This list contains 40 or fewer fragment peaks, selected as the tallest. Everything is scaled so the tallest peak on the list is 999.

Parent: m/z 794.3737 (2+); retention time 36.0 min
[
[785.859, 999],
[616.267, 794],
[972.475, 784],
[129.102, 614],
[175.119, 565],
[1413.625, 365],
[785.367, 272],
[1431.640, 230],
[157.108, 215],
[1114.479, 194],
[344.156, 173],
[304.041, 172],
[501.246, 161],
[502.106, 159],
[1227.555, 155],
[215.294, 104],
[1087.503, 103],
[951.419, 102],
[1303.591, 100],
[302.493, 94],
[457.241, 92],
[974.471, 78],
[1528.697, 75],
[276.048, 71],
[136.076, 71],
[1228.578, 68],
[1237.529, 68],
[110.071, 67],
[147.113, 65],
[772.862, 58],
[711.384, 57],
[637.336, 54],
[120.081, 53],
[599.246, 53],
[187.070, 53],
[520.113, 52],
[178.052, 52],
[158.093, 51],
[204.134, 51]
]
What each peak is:
120.081 Imm-F
136.076 Imm-Y
157.108 y1-H2O
158.093 y1-NH3
175.119 y1
187.070 int. GE
344.156 y3-NH3
457.241 y4-NH3
501.246 b4
599.246 b5-NH3
616.267 b5
637.336 y5
785.367 p-H2O++
785.859 p-NH3++
951.419 b8
972.475 y8
1087.503 y9
1114.479 b9
1227.555 b10
1303.591 y11
1413.625 b12
1431.640 y12
Candidate: RQSEDSTFYLGER
Assignment confidence: 99%
Formula: C67H102N20O25; Calculated mass: 1586.7325 Da; Matched intensity: 75%; Cleavages seen: 8 of 12; Protein's organism: Homo sapiens; Neutral mass: 1586.733 Da; Stretches of unproven order: S3-E4, S6-F8, G11-E12

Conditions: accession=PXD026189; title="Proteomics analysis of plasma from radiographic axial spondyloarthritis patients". In terms of species, the sample is from Homo sapiens. Sample conditions: material: depleted plasma; time: baseline; treatment: none (pre-treatment); clinical group: axial spondyloarthritis, responder. enzyme=trypsin. Instrument used: Q Exactive HF.